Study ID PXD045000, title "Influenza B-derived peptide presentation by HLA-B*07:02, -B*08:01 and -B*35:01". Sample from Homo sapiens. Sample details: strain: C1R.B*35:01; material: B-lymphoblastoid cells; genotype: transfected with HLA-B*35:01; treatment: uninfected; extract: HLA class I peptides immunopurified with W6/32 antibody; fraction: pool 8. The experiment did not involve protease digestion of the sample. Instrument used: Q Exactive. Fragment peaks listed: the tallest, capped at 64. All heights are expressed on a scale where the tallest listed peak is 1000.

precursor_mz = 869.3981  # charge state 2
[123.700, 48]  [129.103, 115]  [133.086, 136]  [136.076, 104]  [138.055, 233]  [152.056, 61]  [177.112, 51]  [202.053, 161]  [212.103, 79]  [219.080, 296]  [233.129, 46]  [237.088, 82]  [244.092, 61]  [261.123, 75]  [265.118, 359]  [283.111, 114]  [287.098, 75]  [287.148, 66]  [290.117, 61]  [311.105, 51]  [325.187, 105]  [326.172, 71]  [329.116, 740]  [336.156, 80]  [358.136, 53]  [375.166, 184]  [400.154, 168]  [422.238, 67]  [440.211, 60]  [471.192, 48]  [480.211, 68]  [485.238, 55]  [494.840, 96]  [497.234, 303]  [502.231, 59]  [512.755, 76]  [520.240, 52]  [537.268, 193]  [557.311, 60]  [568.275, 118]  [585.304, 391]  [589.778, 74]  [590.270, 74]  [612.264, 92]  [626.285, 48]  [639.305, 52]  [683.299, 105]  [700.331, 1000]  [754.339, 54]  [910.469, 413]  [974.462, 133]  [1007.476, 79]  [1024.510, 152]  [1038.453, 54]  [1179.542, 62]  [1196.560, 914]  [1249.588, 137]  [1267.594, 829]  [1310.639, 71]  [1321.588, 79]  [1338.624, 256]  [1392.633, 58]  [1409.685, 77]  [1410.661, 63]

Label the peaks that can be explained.
136.076 [imm(Y)], 212.103 [int. PN], 219.080 [int. AM(ox)], 233.129 [a2+], 244.092 [int. GDA], 261.123 [b2+], 265.118 [y2-CH4SO+], 287.098 [int. NGD], 290.117 [int. AAM(ox)], 311.105 [y2-H2O+], 325.187 [int. NPI], 326.172 [int. PID], 329.116 [y2+], 336.156 [y3-CH4SO+], 358.136 [b3-NH3+], 375.166 [b3+], 400.154 [y3+], 422.238 [int. PNPI], 440.211 [int. NPID], 471.192 [y4+], 497.234 [int. PLNGD], 537.268 [int. PNPID], 557.311 [a5+], 568.275 [b5-NH3+], 585.304 [b5+], 683.299 [b6-NH3+], 700.331 [b6+], 910.469 [b8+], 974.462 [y10-CH4SO+], 1007.476 [b9-NH3+], 1024.510 [b9+], 1038.453 [y10+], 1179.542 [b11-NH3+], 1196.560 [b11+], 1249.588 [b12-H2O+], 1267.594 [b12+], 1310.639 [a13+], 1338.624 [b13+], 1392.633 [b14-NH3+], 1409.685 [b14+]

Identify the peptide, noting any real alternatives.
1. YPNPIDPLNGDAAAM(ox)Y 0.98

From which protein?
Ubiquitin-conjugating enzyme E2 H (UBE2H, P62256), residues 115 to 130.

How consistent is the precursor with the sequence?
+5.8 ppm, based on a calculated m/z of 869.3931.